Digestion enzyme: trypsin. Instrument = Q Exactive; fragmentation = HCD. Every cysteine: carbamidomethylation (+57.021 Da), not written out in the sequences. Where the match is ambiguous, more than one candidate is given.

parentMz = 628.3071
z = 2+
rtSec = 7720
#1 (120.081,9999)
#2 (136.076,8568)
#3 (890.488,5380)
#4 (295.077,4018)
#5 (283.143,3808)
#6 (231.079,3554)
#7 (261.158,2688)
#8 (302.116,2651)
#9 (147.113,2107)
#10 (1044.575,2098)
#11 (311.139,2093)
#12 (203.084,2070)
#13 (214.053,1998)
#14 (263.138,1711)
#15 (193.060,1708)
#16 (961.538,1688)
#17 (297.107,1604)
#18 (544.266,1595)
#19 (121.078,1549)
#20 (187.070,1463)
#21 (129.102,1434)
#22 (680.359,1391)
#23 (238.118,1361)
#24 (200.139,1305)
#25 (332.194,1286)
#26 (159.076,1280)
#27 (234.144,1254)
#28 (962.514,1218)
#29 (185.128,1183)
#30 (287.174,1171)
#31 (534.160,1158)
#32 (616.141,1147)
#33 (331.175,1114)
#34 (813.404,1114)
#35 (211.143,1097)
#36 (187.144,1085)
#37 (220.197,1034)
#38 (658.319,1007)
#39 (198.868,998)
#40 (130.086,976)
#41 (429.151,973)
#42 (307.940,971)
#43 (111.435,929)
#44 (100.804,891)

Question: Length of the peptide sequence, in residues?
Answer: 11 residues.

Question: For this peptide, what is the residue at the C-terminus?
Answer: Lysine, i.e. K.

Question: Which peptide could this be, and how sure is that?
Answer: M(+15.99)M(+15.99)APIFADLSK
Certainty: confident

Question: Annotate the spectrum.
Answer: {"y1": 147.113, "y2": 234.144, "y6": 680.359, "y8": 890.488, "y9": 961.538, "b2": 295.077, "y1-H2O": 129.102, "y1-NH3": 130.086, "y10-CH4SO": 1044.575, "b2-CH4SO": 231.079, "b3-CH4SO": 302.116, "internal-IFA": 332.194, "immonium F": 120.081}

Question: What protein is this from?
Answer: Thioredoxin domain-containing protein (LOC112279564, A0A7I4BVA0), residues 63 to 73.

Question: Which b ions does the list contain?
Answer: b2.

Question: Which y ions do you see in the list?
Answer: y1, y2, y6, y8 and y9.